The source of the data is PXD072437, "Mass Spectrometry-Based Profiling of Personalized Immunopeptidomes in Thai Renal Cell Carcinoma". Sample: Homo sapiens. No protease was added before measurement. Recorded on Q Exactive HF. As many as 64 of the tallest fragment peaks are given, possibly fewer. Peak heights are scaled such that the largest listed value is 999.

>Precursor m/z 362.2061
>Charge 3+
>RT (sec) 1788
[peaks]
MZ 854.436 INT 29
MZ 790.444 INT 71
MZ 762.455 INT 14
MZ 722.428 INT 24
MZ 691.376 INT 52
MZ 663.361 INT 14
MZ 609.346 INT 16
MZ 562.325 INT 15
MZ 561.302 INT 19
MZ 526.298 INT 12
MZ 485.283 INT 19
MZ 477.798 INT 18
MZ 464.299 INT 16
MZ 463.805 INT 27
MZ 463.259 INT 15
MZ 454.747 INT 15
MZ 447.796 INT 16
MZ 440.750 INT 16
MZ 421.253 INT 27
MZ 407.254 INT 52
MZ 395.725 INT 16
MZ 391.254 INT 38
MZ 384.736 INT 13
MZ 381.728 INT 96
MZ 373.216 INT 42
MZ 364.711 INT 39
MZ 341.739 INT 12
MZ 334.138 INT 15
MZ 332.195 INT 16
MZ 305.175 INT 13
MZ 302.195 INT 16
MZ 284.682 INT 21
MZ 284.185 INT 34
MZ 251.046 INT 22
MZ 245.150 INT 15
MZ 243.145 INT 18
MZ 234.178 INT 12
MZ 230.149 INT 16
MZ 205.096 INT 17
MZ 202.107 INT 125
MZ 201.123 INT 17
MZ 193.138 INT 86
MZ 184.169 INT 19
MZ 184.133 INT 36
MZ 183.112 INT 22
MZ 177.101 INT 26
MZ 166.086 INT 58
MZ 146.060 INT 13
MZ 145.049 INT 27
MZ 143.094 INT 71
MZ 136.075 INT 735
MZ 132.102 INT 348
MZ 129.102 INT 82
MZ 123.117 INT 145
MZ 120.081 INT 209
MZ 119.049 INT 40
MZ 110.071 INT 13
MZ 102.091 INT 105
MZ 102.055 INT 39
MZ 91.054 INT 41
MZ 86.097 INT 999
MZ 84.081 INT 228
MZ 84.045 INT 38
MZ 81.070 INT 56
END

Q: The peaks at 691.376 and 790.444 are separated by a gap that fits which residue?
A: The interval measures 99.068 and matches valine (V), residue mass 99.068.

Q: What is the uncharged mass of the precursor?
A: 1083.596 Da, found by subtracting 1.00728 from the m/z and multiplying the difference by 3.

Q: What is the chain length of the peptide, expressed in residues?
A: The peptide is 9 residues long.

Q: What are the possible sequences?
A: {"KTKGFEVYL": 0.99}

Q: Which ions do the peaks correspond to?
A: 84.045 (immonium E-H2O) | 84.081 (immonium K-NH3) | 86.097 (immonium L/I) | 102.055 (immonium E) | 120.081 (immonium F) | 132.102 (y1) | 136.075 (immonium Y) | 177.101 (internal GF-CO) | 205.096 (internal GF) | 230.149 (b2) | 334.138 (internal GFE) | 395.725 (b7^2) | 691.376 (b6) | 762.455 (a7) | 790.444 (b7)

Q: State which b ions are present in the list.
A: b2, b6 and b7.

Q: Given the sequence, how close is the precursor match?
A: With a calculated m/z of 362.2061, the error comes to 0.0 ppm.

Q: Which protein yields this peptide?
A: YLP motif-containing protein 1 (YLPM1, P49750), residues 1949 to 1957.

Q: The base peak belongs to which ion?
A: What appears at m/z 86.097 is immonium L/I, namely the immonium ion of leucine or isoleucine.